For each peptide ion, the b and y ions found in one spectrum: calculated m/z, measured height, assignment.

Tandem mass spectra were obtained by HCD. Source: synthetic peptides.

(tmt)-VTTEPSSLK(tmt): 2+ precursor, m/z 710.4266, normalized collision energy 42
329.2386 | 86 b1
376.2757 | 91 y1
430.2863 | 47 b2
489.3598 | 25 y2
531.3340 | 38 b3
576.3918 | 27 y3
660.3766 | 57 b4
663.4238 | 15 y4
757.4293 | 4 b5
760.4766 | 100 y5
844.4614 | 7 b6
889.5192 | 10 y6
931.4934 | 8 b7
990.5669 | 8 y7
1044.5775 | 2 b8
1091.6146 | 16 y8

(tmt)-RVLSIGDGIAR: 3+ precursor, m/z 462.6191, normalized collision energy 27
175.1190 | 23 y1
193.6393 | 3 b1++
243.1735 | 3 b2++
246.1561 | 4 y2
299.7155 | 4 b3++
343.2315 | 9 b4++
351.2007 | 2 y7++
386.2713 | 3 b1
399.7736 | 7 b5++
416.2616 | 58 y4
428.2843 | 4 b6++
485.7978 | 100 b7++
514.3085 | 19 b8++
531.2885 | 8 y5
570.8505 | 30 b9++
588.3100 | 35 y6
606.3691 | 31 b10++
701.3940 | 5 y7
788.4261 | 7 y8
1027.6097 | 1 b8

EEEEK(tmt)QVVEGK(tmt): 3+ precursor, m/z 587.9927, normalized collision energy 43
259.0925 | 34 b2
376.2757 | 37 y1
388.1351 | 3 b3
433.2972 | 88 y2
562.3398 | 99 y3
623.4002 | 7 y7++
661.4082 | 100 y4
760.4766 | 16 y5
874.4355 | 11 b5
1002.4941 | 8 b6

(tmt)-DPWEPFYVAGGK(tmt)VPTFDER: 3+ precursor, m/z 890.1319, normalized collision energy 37
175.1190 | 27 y1
304.1616 | 100 y2
345.1971 | 87 b1
442.2499 | 4 b2
628.3292 | 15 b3
639.3562 | 3 y9++
667.8669 | 9 y10++
703.3855 | 10 y11++
752.9197 | 6 y12++
757.3718 | 58 b4
764.3574 | 22 y6
834.4514 | 6 y13++
863.4258 | 6 y7
903.4850 | 10 b12++
953.0192 | 6 b13++
956.5120 | 30 y15++
1001.4930 | 9 b6
1021.0333 | 4 y16++
1162.5992 | 9 y18++
1164.5563 | 6 b7
1183.1171 | 9 b17++
1277.7051 | 3 y9
1334.7266 | 9 y10
1405.7637 | 6 y11

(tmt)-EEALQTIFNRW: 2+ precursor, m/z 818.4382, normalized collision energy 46
205.0972 | 6 y1
359.2128 | 35 b1
361.1983 | 6 y2
475.2412 | 4 y3
488.2554 | 71 b2
559.2925 | 100 b3
622.3096 | 6 y4
672.3766 | 65 b4
716.3933 | 2 b10++
735.3937 | 4 y5
800.4351 | 42 b5
836.4413 | 3 y6
901.4828 | 15 b6
964.4999 | 3 y7
1077.5840 | 1 y8
1148.6211 | 4 y9
1277.6637 | 4 y10

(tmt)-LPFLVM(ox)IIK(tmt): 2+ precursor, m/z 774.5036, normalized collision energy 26
343.2543 | 100 b1
376.2757 | 17 y1
489.3598 | 6 y2
603.3801 | 39 y8++
700.4595 | 11 b4
749.4792 | 11 y4
799.5280 | 11 b5
848.5477 | 6 y5
1172.7314 | 11 b8
1205.7529 | 72 y8

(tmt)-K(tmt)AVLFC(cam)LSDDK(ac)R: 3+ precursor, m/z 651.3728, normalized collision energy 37
175.1190 | 13 y1
294.2177 | 10 b1++
329.7362 | 27 b2++
345.2245 | 100 y2
379.2704 | 53 b3++
435.8125 | 39 b4++
460.2514 | 18 y3
509.3467 | 22 b5++
575.2784 | 3 y4
587.4281 | 5 b1
589.3620 | 23 b6++
645.9041 | 6 b7++
658.4652 | 6 b2
662.3104 | 14 y5
689.4200 | 3 b8++
746.9335 | 8 b9++
757.5336 | 8 b3
775.3945 | 9 y6
804.4470 | 16 b10++
870.6177 | 7 b4
889.4998 | 2 b11++
935.4251 | 10 y7
1017.6861 | 4 b5
1082.4935 | 8 y8
1195.5776 | 5 y9
1294.6460 | 1 y10
1365.6831 | 2 y11

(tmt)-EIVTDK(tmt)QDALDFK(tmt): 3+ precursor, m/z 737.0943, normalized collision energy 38
359.2128 | 100 b1
376.2757 | 65 y1
472.2969 | 76 b2
523.3442 | 3 y2
571.3653 | 58 b3
572.8525 | 5 b6++
672.4130 | 20 b4
711.9215 | 30 y8++
769.4349 | 8 y9++
787.4399 | 52 b5
819.9588 | 16 y10++
822.4922 | 2 y5
869.4930 | 13 y11++
917.5035 | 5 b12++
926.0350 | 9 y12++
1144.6978 | 2 b6
1638.9103 | 2 y10

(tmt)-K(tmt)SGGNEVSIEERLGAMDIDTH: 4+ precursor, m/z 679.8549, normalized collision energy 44
156.0768 | 100 y1
257.1244 | 19 y2
294.2177 | 3 b1++
337.7337 | 2 b2++
366.2444 | 2 b3++
372.1514 | 3 y3
394.7552 | 3 b4++
451.7766 | 13 b5++
485.2354 | 1 y4
516.2979 | 35 b6++
565.8322 | 11 b7++
587.4281 | 3 b1
609.3481 | 12 b8++
662.7055 | 2 b15+++
665.8902 | 3 b9++
730.4115 | 4 b10++
744.7280 | 9 b17+++
794.9328 | 2 b11++
820.7650 | 2 b19+++
1031.5886 | 2 b6
1116.5884 | 1 b17++